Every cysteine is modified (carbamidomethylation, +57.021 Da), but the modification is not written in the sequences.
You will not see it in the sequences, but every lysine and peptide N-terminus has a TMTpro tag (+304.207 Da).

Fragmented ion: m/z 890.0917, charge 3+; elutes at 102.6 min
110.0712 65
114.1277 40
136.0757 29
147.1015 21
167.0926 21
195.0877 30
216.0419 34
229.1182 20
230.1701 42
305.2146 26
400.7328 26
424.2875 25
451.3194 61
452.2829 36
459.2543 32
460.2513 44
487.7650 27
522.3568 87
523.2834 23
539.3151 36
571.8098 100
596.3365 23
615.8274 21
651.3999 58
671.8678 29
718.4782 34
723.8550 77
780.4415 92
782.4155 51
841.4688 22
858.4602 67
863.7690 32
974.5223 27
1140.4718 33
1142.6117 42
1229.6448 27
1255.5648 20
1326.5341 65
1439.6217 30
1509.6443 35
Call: FSGWY(ph)DADLSPAGHEEAK
Chance of being right: 99%
Elemental formula: C105[13C]14H173N24[15N]4O39P
Monoisotopic mass: 2667.2503 Da
Mass error: +1.1 ppm
Bonds covered: 15 of 17
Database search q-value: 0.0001
Protein: Phosphoglycerate mutase 1 (PGAM1, P18669)
Residues: 22-39
Protein's organism: Homo sapiens
Stretches of unproven order: Y5-D6, A7-D8
Labelled peaks:
* 110.07 = immonium H
* 136.08 = immonium Y
* 167.09 = GH-CO internal
* 195.09 = GH internal
* 216.04 = immonium Y(ph)
* 229.12 = DL internal
* 305.21 = whole tag
* 424.29 = a1
* 451.32 = y1
* 452.28 = b1
* 459.25 = y5++
* 487.77 = y6++
* 522.36 = y2
* 523.28 = y7++
* 539.32 = b2
* 571.81 = y8++
* 596.34 = b3
* 651.40 = y3
* 671.87 = y10++
* 780.44 = y4
* 782.42 = b4
* 974.52 = y6
* 1140.47 = b6
* 1142.61 = y8
* 1229.64 = y9
* 1326.53 = b8
* 1439.62 = b9

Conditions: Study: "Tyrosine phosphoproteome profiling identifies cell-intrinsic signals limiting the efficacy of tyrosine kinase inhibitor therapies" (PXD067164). Biological source: Homo sapiens. Sample conditions: material: cultured cancer cells; medium: RPMI-1640 with 10% FBS; extract: phosphotyrosine peptide immunoprecipitation then Fe-NTA enrichment. Protease for the digest: trypsin. The instrument in this experiment was Orbitrap Exploris 480; ions were fragmented by HCD.